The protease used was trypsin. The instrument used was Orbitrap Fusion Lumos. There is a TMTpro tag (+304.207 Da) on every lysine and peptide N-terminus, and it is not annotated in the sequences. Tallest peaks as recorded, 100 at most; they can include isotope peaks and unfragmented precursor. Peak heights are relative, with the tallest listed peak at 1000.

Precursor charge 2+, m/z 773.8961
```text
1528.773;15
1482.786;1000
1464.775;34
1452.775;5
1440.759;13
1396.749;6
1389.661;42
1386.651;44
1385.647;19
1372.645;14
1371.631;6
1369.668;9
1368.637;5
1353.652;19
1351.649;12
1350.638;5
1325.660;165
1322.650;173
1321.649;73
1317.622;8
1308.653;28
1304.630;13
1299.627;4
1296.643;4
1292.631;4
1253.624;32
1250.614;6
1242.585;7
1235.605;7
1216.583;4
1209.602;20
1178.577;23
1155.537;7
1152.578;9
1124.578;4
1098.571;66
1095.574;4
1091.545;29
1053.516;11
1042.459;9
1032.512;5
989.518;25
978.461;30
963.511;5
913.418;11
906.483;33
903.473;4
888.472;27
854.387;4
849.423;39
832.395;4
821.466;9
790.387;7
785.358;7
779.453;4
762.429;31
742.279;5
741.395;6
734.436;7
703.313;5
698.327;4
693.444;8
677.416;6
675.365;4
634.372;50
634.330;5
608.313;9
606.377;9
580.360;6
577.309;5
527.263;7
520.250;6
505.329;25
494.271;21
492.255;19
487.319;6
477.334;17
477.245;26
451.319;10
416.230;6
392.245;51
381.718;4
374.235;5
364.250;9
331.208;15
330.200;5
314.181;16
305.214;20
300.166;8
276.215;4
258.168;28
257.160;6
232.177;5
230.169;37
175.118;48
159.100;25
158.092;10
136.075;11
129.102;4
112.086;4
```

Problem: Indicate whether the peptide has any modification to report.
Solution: Yes, record oxidation on M7.

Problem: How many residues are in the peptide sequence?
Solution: Residue count: 11.

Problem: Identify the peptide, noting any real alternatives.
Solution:
1) SIEQSGM(ox)YGVR - near certain, 99%

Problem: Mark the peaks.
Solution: 175.118 (y1+) | 331.208 (y3+) | 494.271 (y4+) | 698.327 (y6+) | 785.358 (y7+) | 913.418 (y8+) | 1042.459 (y9+) | 1155.537 (y10+) | 392.245 (b1+) | 505.329 (b2+) | 634.372 (b3+) | 762.429 (b4+) | 906.483 (b6+) | 1053.516 (b7+) | 1216.583 (b8+) | 158.092 (y1-NH3+) | 257.160 (y2-NH3+) | 314.181 (y3-NH3+) | 477.245 (y4-NH3+) | 577.309 (y5-CH4SO+) | 634.330 (y6-CH4SO+) | 849.423 (y8-CH4SO+) | 978.461 (y9-CH4SO+) | 1091.545 (y10-CH4SO+) | 487.319 (b2-H2O+) | 888.472 (b6-H2O+) | 989.518 (b7-CH4SO+) | 1152.578 (b8-CH4SO+) | 1209.602 (b9-CH4SO+) | 364.250 (a1+) | 477.334 (a2+) | 606.377 (a3+) | 734.436 (a4+) | 112.086 (immonium R-NH3) | 136.075 (immonium Y) | 305.214 (whole tag)

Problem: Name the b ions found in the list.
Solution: b1, b2, b3, b4, b6, b7 and b8.

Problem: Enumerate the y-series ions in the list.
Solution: y1, y3, y4, y6, y7, y8, y9 and y10.